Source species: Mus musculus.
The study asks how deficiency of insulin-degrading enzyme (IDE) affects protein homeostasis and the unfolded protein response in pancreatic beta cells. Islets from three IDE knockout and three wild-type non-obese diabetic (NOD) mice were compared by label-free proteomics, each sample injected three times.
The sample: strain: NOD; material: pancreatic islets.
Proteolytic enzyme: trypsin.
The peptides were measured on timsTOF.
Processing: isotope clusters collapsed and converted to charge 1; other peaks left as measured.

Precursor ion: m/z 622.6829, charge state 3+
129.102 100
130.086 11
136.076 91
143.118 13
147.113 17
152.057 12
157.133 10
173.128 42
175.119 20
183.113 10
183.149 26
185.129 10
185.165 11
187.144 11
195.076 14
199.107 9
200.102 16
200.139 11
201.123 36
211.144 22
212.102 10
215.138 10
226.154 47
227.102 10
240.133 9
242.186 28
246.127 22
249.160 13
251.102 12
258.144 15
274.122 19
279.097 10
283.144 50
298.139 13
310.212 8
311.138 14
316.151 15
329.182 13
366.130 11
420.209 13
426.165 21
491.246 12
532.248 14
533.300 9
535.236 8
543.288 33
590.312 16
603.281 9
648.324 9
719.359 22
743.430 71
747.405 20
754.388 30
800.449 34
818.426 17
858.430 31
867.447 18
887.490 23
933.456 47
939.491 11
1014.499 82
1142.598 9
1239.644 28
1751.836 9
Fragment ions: 129.10 = y1-H2O, 743.43 = y7, 201.12 = y2-NH3, 147.11 = y1, 258.14 = y5-H2O++, 329.18 = y3-H2O, 939.49 = b8, 130.09 = y1-NH3, 200.14 = y2-H2O, 533.30 = y5
Proposed peptide: [+57.0215]-TPDKLQQAALPIVSEAK (confidence 20%); alternatively TPD[+57.0215]KLQQAALPIVSEAK (confidence 10%); alternatively TPDK[+57.0215]LQQAALPIVSEAK (confidence 5%); alternatively something unlisted (confidence 65%)
Precursor neutral mass: 1865.027 Da